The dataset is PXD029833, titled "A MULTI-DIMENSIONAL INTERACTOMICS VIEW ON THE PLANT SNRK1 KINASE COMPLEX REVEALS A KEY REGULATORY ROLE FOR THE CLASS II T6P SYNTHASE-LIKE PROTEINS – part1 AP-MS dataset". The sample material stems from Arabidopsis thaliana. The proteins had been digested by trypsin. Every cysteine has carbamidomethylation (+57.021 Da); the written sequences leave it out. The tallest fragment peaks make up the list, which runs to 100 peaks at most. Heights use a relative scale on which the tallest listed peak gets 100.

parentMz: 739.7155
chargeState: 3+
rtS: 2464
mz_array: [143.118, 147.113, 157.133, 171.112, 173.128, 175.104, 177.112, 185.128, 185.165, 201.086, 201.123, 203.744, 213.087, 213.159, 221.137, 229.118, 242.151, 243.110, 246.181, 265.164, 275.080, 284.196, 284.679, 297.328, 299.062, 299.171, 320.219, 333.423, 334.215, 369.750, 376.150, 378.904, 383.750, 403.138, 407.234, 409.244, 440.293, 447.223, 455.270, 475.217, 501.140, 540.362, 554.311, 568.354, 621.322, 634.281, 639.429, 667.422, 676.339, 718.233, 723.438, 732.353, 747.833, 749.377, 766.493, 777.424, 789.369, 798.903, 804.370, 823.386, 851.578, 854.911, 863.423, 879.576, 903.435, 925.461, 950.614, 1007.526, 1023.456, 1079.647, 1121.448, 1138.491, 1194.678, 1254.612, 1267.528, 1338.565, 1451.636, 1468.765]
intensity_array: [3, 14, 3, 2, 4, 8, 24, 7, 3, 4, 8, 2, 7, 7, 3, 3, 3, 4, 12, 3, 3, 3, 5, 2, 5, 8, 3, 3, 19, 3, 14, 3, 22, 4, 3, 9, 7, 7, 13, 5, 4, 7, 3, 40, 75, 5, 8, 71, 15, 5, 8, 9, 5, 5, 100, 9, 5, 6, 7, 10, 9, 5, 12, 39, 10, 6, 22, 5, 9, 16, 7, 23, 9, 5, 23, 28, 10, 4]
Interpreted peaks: 147.11 -> y1, 246.18 -> y2, 409.24 -> y3, 621.32 -> y5, 749.38 -> y6, 863.42 -> y7, 1023.46 -> y8, 1138.49 -> y9, 1267.53 -> y10, 1338.57 -> y11, 1451.64 -> y12, 455.27 -> b4, 568.35 -> b5, 284.68 -> b5 2+, 667.42 -> b6, 334.22 -> b6 2+, 766.49 -> b7, 383.75 -> b7 2+, 879.58 -> b8, 440.29 -> b8 2+, 950.61 -> b9, 1079.65 -> b10, 1194.68 -> b11, 1468.77 -> b13, 798.90 -> b14 2+, 732.35 -> y6-NH3, 1121.45 -> y9-NH3, 540.36 -> a5, 639.43 -> a6, 851.58 -> a8, 143.12 -> int. VA-CO, 157.13 -> int. LA-CO, 171.11 -> int. VA, 185.13 -> int. LA, 185.17 -> int. LV-CO, 201.09 -> int. AE, 213.09 -> int. PD, 213.16 -> int. LV, 242.15 -> int. QL, 243.11 -> int. NQ, 275.08 -> int. CN, 284.20 -> int. VLA, 299.17 -> int. VAQ, 376.15 -> int. PDY, 403.14 -> int. CNQ, 475.22 -> int. PDYV
Potential peptides:
1. RVAQLVVLAEDCNQPDYVK (99%)
Formula: C96H157N27O31S
Monoisotopic mass: 2216.1260 Da
Error: -0.6 ppm
Backbone bonds with an ion: 14 of 18
Measured neutral mass: 2216.125 Da
Residues whose order the peaks leave open: R1-Q4, P15-D16